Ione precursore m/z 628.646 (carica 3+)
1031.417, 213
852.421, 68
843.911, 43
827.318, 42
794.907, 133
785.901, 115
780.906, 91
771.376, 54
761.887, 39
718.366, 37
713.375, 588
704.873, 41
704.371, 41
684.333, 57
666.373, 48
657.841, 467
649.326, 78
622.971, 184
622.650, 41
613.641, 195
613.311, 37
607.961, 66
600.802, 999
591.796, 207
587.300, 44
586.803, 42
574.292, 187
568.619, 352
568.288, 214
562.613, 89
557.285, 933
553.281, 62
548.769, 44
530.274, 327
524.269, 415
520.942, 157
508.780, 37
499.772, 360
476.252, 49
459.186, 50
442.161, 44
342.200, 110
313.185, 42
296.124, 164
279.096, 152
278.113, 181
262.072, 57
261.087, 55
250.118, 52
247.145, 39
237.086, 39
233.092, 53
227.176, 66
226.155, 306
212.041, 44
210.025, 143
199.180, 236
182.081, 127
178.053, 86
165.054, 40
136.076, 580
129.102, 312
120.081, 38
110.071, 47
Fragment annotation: 182.081 y1, 296.124 y2, 459.186 y3, 684.333 y5, 342.200 b6(2+), 499.772 b9(2+), 557.285 b10(2+), 600.802 b11(2+), 649.326 b12(2+), 713.375 b13(2+), 794.907 b14(2+), 278.113 y2-18, 279.096 y2-17, 442.161 y3-17, 666.373 b6-17, 548.769 b10-17(2+), 591.796 b11-18(2+), 704.371 b13-18(2+), 785.901 b14-18(2+), 622.971 prec-17(3+), 226.155 int(PK), 313.185 int(SPK), 476.252 int(SPKY), 136.076 Y immonium, 704.873 b13-18(2+) isotope
Putative IDs:
- RARGLEVTDDSPKYNY, firm
Theoretical neutral mass: 1882.9173 Da | Bonds covered: 8 of 15 | From protein: Alanine--tRNA ligase, cytoplasmic (AARS1, P49588) | Residues the ladder does not order: R1-E6, V7-D9

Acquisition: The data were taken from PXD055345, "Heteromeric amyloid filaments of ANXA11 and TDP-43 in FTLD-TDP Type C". The biological material was derived from Homo sapiens. Sample conditions: material: prefrontal cortex, sarkosyl-insoluble filament extract; clinical group: FTLD-TDP type C; extract: sarkosyl-insoluble, chymotrypsin digest; fraction: 2. The protein sample was treated with chymotrypsin for digestion. Instrument: Q Exactive Plus (fragmentation by HCD).